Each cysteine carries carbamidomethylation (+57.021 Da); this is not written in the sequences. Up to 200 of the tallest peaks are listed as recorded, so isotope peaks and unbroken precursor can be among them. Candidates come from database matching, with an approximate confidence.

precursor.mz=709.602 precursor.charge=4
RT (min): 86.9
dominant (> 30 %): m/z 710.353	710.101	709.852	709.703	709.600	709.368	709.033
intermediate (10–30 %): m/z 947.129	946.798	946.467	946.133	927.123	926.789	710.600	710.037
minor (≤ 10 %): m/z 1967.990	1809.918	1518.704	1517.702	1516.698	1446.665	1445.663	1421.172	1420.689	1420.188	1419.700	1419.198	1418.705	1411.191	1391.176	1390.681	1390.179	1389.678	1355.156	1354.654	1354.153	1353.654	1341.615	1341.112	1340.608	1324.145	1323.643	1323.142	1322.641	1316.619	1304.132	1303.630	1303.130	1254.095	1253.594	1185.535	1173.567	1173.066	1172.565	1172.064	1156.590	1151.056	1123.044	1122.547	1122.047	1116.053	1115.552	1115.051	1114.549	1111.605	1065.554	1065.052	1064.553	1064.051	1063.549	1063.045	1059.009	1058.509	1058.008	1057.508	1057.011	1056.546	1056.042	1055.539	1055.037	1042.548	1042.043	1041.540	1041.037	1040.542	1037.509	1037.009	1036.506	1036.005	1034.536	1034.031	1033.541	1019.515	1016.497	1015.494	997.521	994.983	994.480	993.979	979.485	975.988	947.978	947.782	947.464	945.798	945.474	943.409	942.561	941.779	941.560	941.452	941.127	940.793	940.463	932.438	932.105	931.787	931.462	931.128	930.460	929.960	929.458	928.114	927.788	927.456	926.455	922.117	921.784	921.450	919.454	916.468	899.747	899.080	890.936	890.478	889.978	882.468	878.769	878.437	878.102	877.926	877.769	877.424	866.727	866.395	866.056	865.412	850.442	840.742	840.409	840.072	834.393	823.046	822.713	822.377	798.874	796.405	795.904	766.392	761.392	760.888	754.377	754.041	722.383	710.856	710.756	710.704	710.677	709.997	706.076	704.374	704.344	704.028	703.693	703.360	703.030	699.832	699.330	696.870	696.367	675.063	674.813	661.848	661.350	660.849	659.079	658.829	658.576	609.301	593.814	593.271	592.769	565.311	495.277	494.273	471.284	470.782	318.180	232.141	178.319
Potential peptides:
1) GFICVTAHPVGCEANVKEQIDYVTK - secure
Molecular formula: C124H195N33O39S2
Theoretical neutral mass: 2834.3731 Da
Share of listed intensity explained: 48%
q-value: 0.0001
Measured neutral mass: 2834.379 Da
Residues the ladder does not order: C4-V5, T6-A7, H8-V10, N15-V16
Matched peaks:
z2: 232.141
b3: 318.180
z4: 494.273
z4 iso1: 495.277
z5: 609.301
y23++++: 658.576
y23++++ iso1: 658.829
y23++++ iso2: 659.079
z11++: 660.849
z11++ iso1: 661.350
z11++ iso2: 661.848
z12++: 696.367
z12++ iso1: 696.870
y12++: 704.374
parent++++: 709.600
parent++++ iso1: 709.852
parent++++ iso2: 710.101
parent++++ iso3: 710.353
z6: 722.383
z13++: 760.888
z13++ iso1: 761.392
c7: 766.392
y22+++: 840.072
y22+++ iso1: 840.409
y22+++ iso2: 840.742
z7: 850.442
c16++: 865.412
y15++: 877.424
y23+++: 877.769
y15++ iso1: 877.926
y23+++ iso1: 878.102
y23+++ iso2: 878.437
y23+++ iso3: 878.769
z24+++: 921.450
z24+++ iso1: 921.784
z24+++ iso2: 922.117
parent+++: 945.798
parent+++ iso1: 946.133
parent+++ iso2: 946.467
parent+++ iso3: 946.798
z8: 979.485
c18++: 993.979
c18++ iso1: 994.480
c18++ iso2: 994.983
z18++: 1036.005
z18++ iso1: 1036.506
z18++ iso2: 1037.009
z18++ iso3: 1037.509
c19++: 1058.008
c19++ iso1: 1058.509
c19++ iso2: 1059.009
c20++: 1114.549
c20++ iso1: 1115.051
c20++ iso2: 1115.552
c20++ iso3: 1116.053
z20++: 1122.047
z20++ iso1: 1122.547
z20++ iso2: 1123.044
c11: 1156.590
c21++: 1172.064
c21++ iso1: 1172.565
c21++ iso2: 1173.066
c21++ iso3: 1173.567
c22++: 1253.594
c22++ iso1: 1254.095
c23++: 1303.130
c23++ iso1: 1303.630
c23++ iso2: 1304.132
c12: 1316.619
c24++: 1353.654
c24++ iso1: 1354.153
c24++ iso2: 1354.654
c24++ iso3: 1355.156
c13: 1445.663
c13 iso1: 1446.665
c14: 1516.698
c14 iso1: 1517.702
c14 iso2: 1518.704

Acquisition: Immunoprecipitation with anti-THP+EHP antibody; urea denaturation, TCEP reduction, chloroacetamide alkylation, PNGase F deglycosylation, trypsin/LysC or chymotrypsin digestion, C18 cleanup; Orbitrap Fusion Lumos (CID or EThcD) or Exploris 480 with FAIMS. Sample details: organism: Homo sapiens; method: Orbitrap Fusion Lumos, trypsin digest, EThcD. The enzyme used for digestion was trypsin. Ion dissociation was performed by EThcD.